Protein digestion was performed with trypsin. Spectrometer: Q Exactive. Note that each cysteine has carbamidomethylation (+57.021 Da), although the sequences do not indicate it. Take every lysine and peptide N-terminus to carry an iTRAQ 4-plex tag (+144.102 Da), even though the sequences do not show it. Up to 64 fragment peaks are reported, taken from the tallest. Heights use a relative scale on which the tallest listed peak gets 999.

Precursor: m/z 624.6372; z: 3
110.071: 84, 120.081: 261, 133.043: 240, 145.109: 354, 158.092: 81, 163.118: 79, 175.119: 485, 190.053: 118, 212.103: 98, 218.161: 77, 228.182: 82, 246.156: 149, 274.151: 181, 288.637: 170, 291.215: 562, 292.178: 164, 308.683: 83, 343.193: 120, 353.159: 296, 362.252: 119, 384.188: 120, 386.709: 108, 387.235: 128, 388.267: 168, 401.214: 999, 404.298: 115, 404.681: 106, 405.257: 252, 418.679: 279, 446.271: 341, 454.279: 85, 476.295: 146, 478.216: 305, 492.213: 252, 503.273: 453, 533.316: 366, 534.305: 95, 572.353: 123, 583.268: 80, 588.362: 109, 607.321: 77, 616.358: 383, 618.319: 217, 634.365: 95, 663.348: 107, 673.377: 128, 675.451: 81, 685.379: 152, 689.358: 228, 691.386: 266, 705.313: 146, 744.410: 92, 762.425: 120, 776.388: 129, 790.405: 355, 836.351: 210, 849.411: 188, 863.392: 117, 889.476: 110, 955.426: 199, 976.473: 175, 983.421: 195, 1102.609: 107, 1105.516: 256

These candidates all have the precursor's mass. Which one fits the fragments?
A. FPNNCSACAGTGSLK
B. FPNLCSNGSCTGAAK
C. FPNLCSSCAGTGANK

Pick C, FPNLCSSCAGTGANK. Matched b and y fragment ions: 4 for A, 6 for B and 11 for C.

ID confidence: near certain
Explained peaks: 291.215: y1; 405.257: y2; 476.295: y3; 533.316: y4; 634.365: y5; 691.386: y6; 762.425: y7; 292.178: b1; 503.273: b3; 616.358: b4; 776.388: b5; 308.683: y5-H2O++; 673.377: y6-H2O; 744.410: y7-H2O; 588.362: a4; 120.081: F immonium; 133.043: C(cam) immonium; 145.109: tag ion